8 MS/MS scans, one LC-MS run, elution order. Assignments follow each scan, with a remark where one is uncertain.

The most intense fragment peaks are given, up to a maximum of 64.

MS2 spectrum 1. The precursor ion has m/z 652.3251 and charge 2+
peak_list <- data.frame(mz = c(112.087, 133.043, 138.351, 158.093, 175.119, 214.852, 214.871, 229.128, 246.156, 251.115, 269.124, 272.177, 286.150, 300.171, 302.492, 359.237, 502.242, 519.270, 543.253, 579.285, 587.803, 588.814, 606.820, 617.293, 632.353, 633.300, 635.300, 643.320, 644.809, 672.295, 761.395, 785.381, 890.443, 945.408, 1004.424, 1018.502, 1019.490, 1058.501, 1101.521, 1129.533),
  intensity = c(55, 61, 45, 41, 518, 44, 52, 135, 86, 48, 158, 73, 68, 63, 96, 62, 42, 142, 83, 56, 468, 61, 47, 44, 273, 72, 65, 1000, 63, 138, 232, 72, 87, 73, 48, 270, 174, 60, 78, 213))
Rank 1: Q[Deamidated]RQEELC[Carbamidomethyl]LAR
Certainty: 0.99
Modifications: deamidation on Q1 and carbamidomethylation on C7
Chemical formula: C52H90N18O19S
Calculated mass: 1302.6350 Da
Protein: Retinol-binding protein 4 (RBP4, P02753)
Position in protein: 172-181
Taxon: Homo sapiens
Interpreted peaks: 112.087 imm R-NH3 | 133.043 imm C(cam) | 158.093 y1-NH3 | 175.119 y1 | 229.128 y2-NH3 | 246.156 y2 | 269.124 b2-NH3 | 286.150 b2 | 359.237 y3 | 502.242 y4-NH3 | 519.270 y4 | 543.253 b4 | 579.285 y9-NH3^2 | 587.803 y9^2 | 632.353 y5 | 643.320 parent-H2O^2 | 672.295 b5 | 761.395 y6 | 785.381 b6 | 890.443 y7 | 945.408 b7 | 1018.502 y8 | 1058.501 b8 | 1129.533 b9

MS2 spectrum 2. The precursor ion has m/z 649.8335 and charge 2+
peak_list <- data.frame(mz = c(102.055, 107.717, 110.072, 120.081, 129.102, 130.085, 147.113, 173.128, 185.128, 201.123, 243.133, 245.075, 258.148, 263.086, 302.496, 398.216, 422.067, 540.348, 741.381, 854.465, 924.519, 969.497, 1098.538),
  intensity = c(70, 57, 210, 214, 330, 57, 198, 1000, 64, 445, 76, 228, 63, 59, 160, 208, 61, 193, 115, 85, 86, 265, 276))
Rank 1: SLEDLQ[Deamidated]LTHNK
Certainty: 0.85
Next best: SLEDLQLTHN[Deamidated]K [0.10]
The doubt is over which residue is modified.
Modifications: deamidation on Q6
Chemical formula: C55H91N15O21
Calculated mass: 1297.6514 Da
Protein: Lumican (LUM, P51884)
Position in protein: 138-148
Taxon: Homo sapiens
Interpreted peaks for the leading candidate: 102.055 imm E | 110.072 imm H | 129.102 y1-H2O | 130.085 y1-NH3 | 147.113 y1 | 173.128 a2 | 201.123 b2 | 243.133 LE internal | 245.075 ED internal | 398.216 y3 | 741.381 y6 | 854.465 y7 | 969.497 y8 | 1098.538 y9

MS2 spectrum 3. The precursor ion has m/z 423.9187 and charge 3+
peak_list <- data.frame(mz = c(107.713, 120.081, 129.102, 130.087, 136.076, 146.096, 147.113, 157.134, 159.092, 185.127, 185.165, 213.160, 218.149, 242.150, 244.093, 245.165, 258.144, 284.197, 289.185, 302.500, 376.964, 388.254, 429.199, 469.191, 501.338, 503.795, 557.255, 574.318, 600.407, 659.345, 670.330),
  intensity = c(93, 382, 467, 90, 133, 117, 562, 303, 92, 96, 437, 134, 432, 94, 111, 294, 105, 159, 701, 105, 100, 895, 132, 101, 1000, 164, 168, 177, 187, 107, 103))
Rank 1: ALQ[Deamidated]DQLVLVAAK
Certainty: 0.70
Next best: ALQDQ[Deamidated]LVLVAAK [0.25]
The doubt is over which residue is modified.
Protein: Angiotensinogen (AGT, P01019)
Position in protein: 74-85
Taxon: Homo sapiens
Interpreted peaks for the leading candidate: 129.102 y1-H2O | 130.087 y1-NH3 | 147.113 y1 | 157.134 a2 | 185.127 b2 | 185.165 LV-CO internal | 213.160 LV internal | 218.149 y2 | 242.150 QL internal | 244.093 DQ internal | 284.197 LVA internal | 289.185 y3 | 388.254 y4 | 429.199 b4 | 501.338 y5 | 557.255 b5 | 600.407 y6 | 670.330 b6

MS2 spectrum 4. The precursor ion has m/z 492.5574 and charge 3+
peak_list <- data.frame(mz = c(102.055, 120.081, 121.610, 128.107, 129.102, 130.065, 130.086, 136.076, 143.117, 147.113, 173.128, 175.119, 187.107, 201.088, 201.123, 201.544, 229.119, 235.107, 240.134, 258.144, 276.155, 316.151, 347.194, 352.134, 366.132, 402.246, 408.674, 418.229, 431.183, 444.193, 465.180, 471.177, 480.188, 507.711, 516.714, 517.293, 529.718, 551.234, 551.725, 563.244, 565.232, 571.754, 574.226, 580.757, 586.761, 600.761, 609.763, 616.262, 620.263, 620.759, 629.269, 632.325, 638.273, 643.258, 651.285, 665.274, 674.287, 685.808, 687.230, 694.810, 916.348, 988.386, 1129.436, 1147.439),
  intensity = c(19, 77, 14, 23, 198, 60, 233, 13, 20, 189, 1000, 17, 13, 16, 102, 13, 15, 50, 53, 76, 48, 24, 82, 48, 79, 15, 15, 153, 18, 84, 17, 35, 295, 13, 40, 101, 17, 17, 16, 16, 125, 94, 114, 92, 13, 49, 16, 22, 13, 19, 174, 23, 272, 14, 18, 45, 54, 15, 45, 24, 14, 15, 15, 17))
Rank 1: SLDFTELDVAAEK and a calcium ion in place of two protons (+37.947 Da), position not fixed by the fragments
Certainty: 0.90
Protein: Angiotensinogen (AGT, P01019)
Position in protein: 229-241
Taxon: Homo sapiens
Interpreted peaks: 102.055 imm E | 120.081 imm F | 129.102 y1-H2O | 130.086 y1-NH3 | 147.113 y1 | 173.128 a2 | 201.088 AE internal | 201.123 b2 | 229.119 LD internal | 258.144 y2-H2O | 276.155 y2 | 316.151 b3 | 347.194 y3 | 418.229 y4 | 517.293 y5 | 571.754 y10-H2O^2 | 580.757 y10^2 | 629.269 y11-H2O^2 | 632.325 y6 | 638.273 y11^2 | 685.808 y12-H2O^2 | 694.810 y12^2

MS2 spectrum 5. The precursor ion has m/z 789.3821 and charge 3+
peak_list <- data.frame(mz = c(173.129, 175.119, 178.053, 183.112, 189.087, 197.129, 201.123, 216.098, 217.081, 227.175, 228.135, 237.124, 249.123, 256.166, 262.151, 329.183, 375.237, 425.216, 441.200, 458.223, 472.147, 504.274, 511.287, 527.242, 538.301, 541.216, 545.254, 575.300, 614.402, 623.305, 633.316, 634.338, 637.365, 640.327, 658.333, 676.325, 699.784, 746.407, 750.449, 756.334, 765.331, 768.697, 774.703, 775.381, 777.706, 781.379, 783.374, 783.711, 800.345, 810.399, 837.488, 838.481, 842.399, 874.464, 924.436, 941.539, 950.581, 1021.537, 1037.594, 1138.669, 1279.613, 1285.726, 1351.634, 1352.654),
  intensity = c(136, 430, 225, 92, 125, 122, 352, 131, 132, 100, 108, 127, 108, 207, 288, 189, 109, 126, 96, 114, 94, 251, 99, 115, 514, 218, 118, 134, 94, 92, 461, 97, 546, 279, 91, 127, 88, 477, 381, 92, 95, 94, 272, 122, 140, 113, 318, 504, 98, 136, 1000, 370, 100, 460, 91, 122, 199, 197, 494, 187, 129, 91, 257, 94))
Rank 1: EFSHLGKEDFTSLSLVLYSR with a calcium ion in place of two protons (+37.947 Da) (unlocalised)
Certainty: 0.90
Protein: Vitamin D-binding protein (GC, P02774)
Position in protein: 31-50
Taxon: Homo sapiens
Interpreted peaks: 173.129 SL-CO internal | 175.119 y1 | 183.112 SL-H2O internal | 189.087 TS internal | 201.123 SL internal | 249.123 a2 | 262.151 y2 | 425.216 y3 | 538.301 y4 | 541.216 b9^2 | 637.365 y5 | 699.784 b12-H2O^2 | 750.449 y6 | 756.334 b13-H2O^2 | 765.331 b13^2 | 783.374 parent-H2O^3 | 783.711 parent-NH3^3 | 800.345 b14-NH3^2 | 837.488 y7 | 950.581 y8 | 1037.594 y9 | 1138.669 y10 | 1285.726 y11

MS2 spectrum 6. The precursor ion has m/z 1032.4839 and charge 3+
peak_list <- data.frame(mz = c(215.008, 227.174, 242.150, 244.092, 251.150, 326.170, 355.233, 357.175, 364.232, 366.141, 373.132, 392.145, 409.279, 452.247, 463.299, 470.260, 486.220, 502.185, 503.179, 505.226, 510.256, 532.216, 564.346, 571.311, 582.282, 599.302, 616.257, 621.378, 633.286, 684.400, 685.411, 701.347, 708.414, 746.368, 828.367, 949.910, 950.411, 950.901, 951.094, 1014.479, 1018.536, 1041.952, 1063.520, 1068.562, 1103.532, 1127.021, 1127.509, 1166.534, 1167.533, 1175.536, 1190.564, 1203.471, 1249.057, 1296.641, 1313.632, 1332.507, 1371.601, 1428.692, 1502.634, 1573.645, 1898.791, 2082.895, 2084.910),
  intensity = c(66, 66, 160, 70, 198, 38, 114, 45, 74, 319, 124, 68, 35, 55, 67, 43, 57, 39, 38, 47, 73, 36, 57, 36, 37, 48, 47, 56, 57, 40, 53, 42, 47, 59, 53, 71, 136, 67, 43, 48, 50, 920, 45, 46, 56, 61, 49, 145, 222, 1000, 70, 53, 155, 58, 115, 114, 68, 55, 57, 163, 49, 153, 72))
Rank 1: LLQDEFPGIPSPLDAAVEC[Carbamidomethyl]HRGEC[Carbamidomethyl]QAEG
Certainty: 0.90
Modifications: carbamidomethylation on C19 and carbamidomethylation on C24
Chemical formula: C131H203N37O46S2
Calculated mass: 3094.4124 Da
Protein: Hemopexin (HPX, P02790)
Position in protein: 131-158
Taxon: Homo sapiens
Interpreted peaks: 227.174 b2 | 242.150 LQ internal | 244.092 QD internal | 326.170 PLD internal | 355.233 b3 | 357.175 LQD internal | 373.132 QDE internal | 392.145 DEF internal | 452.247 b4-H2O | 470.260 b4 | 486.220 LQDE internal | 510.256 PSPLD internal | 571.311 a5 | 582.282 b5-NH3 | 599.302 b5 | 746.368 b6 | 949.910 y17^2 | 950.411 y17^2+i | 1041.952 y19^2 | 1127.021 y21^2 | 1166.534 y22-H2O^2 | 1175.536 y22^2 | 1203.471 y10 | 1249.057 y23^2 | 1332.507 y11 | 1502.634 y13 | 1573.645 y14 | 1898.791 y17 | 2082.895 y19

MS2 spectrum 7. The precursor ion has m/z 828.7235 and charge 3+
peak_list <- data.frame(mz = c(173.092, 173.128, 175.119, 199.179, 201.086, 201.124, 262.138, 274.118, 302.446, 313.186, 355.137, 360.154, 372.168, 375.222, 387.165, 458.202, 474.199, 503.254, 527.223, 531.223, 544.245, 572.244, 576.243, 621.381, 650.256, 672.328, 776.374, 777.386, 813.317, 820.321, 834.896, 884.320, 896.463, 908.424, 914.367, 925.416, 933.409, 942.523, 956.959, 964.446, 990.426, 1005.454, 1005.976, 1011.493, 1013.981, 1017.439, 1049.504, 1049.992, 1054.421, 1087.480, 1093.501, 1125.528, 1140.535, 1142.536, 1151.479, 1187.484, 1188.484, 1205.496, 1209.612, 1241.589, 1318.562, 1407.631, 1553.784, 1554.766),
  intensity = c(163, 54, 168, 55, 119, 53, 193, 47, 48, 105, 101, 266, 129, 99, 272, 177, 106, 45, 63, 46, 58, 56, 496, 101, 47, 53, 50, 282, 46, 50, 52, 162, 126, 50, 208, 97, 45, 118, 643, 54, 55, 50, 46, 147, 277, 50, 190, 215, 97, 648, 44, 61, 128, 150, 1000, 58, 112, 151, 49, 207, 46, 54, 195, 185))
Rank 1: AQ[Deamidated]WANPFDPSKTEDSSSFLIDK
Certainty: 0.98
Modifications: deamidation on Q2
Chemical formula: C111H162N26O39
Calculated mass: 2483.1492 Da
Protein: Thyroxine-binding globulin (SERPINA7, P05543)
Position in protein: 208-229
Taxon: Homo sapiens
Interpreted peaks: 173.092 a2 | 201.086 b2 | 262.138 y2 | 313.186 PSK internal | 360.154 PFD internal | 372.168 WAN internal | 375.222 y3 | 387.165 b3 | 458.202 b4 | 474.199 NPFD internal | 544.245 a5 | 572.244 b5 | 672.328 PFDPSK internal | 777.386 y14^2 | 834.896 y15^2 | 896.463 y8 | 908.424 y16^2 | 914.367 b8-NH3 | 956.959 y17^2 | 1011.493 y9 | 1013.981 y18^2 | 1049.504 y19^2 | 1140.535 y10 | 1142.536 y20^2 | 1241.589 y11

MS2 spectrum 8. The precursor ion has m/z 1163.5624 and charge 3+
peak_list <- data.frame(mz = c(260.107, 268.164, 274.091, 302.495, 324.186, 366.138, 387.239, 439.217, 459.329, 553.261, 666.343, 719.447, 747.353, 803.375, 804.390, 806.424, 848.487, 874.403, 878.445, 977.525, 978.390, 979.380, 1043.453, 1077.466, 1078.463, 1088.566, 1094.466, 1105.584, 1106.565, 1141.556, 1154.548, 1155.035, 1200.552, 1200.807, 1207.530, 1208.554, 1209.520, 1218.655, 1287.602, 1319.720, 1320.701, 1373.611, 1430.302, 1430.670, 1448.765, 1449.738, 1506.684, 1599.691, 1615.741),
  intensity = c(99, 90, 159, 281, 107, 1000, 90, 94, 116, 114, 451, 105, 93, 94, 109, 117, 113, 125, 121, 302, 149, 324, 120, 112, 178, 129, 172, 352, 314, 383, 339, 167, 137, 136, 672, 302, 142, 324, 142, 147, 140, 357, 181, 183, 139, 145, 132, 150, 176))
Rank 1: Q[Deamidated]VLDNLTMEKSDLEMQ[Deamidated]YETLQEELM[Oxidation]ALKK
Certainty: 0.30
Next best: QVLDNLTMEKSDLEMQ[Deamidated]YETLQ[Deamidated]EELM[Oxidation]ALKK [0.25]; QVLDNLTMEKSDLEMQ[Deamidated]YETLQEELM[Oxidation]ALKK picked at isotope +1 [0.10]; Q[Deamidated]VLDNLTMEKSDLEMQYETLQ[Deamidated]EELM[Oxidation]ALKK [0.05]; something else [0.30]
Interpreted peaks for the leading candidate: 324.186 b3-H2O | 439.217 b4-H2O | 459.329 y4 | 553.261 b5-H2O | 666.343 b6-H2O | 719.447 y6 | 806.424 y13^2 | 848.487 y7 | 977.525 y8 | 1088.566 y9-NH3 | 1105.584 y9 | 1218.655 y10 | 1319.720 y11 | 1448.765 y12 | 1506.684 b25-H2O^2

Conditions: Taxonomy: Homo sapiens. Recorded for this sample: material: depleted plasma; treatment: adalimumab; clinical group: axial spondyloarthritis, responder. The sample was digested using trypsin. The measurements were made on Q Exactive HF.